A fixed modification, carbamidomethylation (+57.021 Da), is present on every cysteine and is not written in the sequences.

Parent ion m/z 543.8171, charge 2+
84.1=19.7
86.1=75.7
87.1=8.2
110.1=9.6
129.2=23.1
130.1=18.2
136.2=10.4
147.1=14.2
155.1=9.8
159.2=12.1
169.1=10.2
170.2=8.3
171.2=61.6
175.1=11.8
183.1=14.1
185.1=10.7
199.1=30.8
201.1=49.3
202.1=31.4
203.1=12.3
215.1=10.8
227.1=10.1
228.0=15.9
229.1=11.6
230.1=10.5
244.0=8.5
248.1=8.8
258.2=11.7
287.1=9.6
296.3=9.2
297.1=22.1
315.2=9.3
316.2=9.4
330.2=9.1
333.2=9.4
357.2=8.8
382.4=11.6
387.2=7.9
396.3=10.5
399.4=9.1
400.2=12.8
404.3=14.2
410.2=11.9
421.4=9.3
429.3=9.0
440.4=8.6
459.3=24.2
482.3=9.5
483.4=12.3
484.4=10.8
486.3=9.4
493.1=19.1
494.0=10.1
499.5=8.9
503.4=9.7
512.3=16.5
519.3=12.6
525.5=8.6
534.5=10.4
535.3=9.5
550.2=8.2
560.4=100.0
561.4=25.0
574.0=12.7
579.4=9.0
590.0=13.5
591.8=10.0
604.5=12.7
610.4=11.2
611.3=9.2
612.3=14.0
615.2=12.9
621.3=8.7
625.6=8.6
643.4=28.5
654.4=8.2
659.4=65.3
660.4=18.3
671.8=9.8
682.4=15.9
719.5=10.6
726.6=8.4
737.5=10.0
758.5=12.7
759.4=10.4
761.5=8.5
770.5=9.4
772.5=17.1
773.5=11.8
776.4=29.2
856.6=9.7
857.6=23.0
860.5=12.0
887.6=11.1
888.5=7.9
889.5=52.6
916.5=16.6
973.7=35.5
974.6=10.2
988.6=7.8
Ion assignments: 175.1 (y1), 404.3 (y3), 503.4 (y4), 560.4 (y5), 659.4 (y6), 772.5 (y7), 916.5 (y9), 973.7 (y10), 171.2 (b2), 315.2 (b4), 387.2 (y3-NH3), 486.3 (y4-NH3), 297.1 (b4-H2O), 410.2 (b5-H2O), 561.4 (y5 M+1), 660.4 (y6 M+1), 974.6 (y10 M+1)
Call: LGGSLVGVTQR
Posterior probability: 0.99
Molecular formula: C46H83N15O15
Calculated mass: 1085.6193 Da
Precursor error: +0.3 ppm
Protein match: Transmembrane protein (TGME49_248300, S8G0F1)
Protein positions: 848-858
Neutral mass: 1085.620 Da
Stretches of unproven order: G3-S4, T9-Q10

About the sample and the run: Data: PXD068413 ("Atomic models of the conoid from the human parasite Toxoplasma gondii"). The sample comes from Toxoplasma gondii. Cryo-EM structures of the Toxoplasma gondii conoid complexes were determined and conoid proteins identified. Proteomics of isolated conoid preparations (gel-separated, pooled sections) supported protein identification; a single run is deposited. Cleaved with trypsin. The instrument was Orbitrap Eclipse. Fragments were measured at unit resolution, so match them within 0.5 m/z.